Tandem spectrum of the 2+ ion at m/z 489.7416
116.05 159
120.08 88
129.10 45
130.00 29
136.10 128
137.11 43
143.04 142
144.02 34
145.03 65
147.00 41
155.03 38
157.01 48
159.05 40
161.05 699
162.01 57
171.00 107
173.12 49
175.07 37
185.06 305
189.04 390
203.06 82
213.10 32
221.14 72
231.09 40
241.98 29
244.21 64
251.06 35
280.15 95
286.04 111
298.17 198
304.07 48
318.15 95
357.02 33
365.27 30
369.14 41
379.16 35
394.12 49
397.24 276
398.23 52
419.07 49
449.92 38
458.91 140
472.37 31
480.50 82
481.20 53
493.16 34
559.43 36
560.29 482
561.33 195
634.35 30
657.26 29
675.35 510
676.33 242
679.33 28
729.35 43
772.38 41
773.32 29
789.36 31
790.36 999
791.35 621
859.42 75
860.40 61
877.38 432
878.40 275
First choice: TSDDYVLR[Label:13C(6)15N(4)] (99%)
Mods: a heavy SILAC label on R8
Elemental formula: C35[13C]6H65N7[15N]4O16
Mass error: -0.7 ppm
Matched intensity: 76%
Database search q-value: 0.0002
Observed mass: 977.469 Da
Interpreted peaks: 790.36 -> y6+ | 161.05 -> a2+ | 791.35 -> y6+ M+1 | 675.35 -> y5+ | 560.29 -> y4+ | 877.38 -> y7+ | 189.04 -> b2+ | 185.06 -> y1+ | 397.24 -> y3+ | 878.40 -> y7+ M+1 | 676.33 -> y5+ M+1 | 298.17 -> y2+ | 561.33 -> y4+ M+1 | 136.10 -> immonium Y | 286.04 -> b3-H2O+ | 171.00 -> b2-H2O+ | 280.15 -> y2-H2O+ | 480.50 -> prec-H2O++ | 859.42 -> y7-H2O+ | 398.23 -> y3+ M+1 | 419.07 -> b4+ | 304.07 -> b3+ | 772.38 -> y6-H2O+ | 379.16 -> y3-H2O+ | 657.26 -> y5-H2O+

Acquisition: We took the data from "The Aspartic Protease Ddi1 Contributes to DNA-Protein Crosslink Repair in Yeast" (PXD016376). The sample was sourced from Saccharomyces cerevisiae. The study asks whether the conserved aspartic protease Ddi1 helps repair DNA-protein crosslinks in budding yeast. Chromatin from yeast lacking WSS1 and DDI1, complemented with either wild-type DDI1 or the protease-dead ddi1-D220A and treated with hydroxyurea, was compared by SILAC proteomics. Sample details: material: chromatin fraction. The proteins were cleaved with trypsin. Instrument: Orbitrap Fusion; fragmentation: HCD. The fragment scans are low resolution (about ±0.5 m/z).